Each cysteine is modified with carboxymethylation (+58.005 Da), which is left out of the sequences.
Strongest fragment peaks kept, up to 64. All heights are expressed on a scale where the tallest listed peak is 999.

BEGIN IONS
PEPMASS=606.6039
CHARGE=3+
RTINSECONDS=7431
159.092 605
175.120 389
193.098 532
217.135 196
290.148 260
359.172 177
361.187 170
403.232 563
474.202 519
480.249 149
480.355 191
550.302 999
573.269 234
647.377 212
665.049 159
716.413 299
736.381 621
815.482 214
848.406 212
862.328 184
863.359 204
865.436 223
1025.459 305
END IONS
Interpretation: GYPFNDVCQWFIDR (good, 90%)
Theoretical neutral mass: 1816.7879 Da | Precursor mass error: +1.1 ppm | Backbone bonds with an ion: 6 of 13 | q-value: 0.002 | Source protein: Sarcalumenin (SRL, F1RK48) | Residues: 535-548 | Observed mass: 1816.790 Da | Order not fixed by the main ion series: G1-V7, C8-Q9
Fragment matches: 159.09 = imm. W; 175.12 = y1; 193.10 = a2; 290.15 = y2; 359.17 = int(PFN); 403.23 = y3; 474.20 = int(PFND); 550.30 = y4; 573.27 = int(PFNDV); 736.38 = y5; 1025.46 = y7

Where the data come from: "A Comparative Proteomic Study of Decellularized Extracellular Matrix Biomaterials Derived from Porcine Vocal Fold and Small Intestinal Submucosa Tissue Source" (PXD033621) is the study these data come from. The sample was taken from Sus scrofa. Sample details: material: vocal fold; treatment: decellularized. enzyme=trypsin. The data come from Orbitrap Fusion.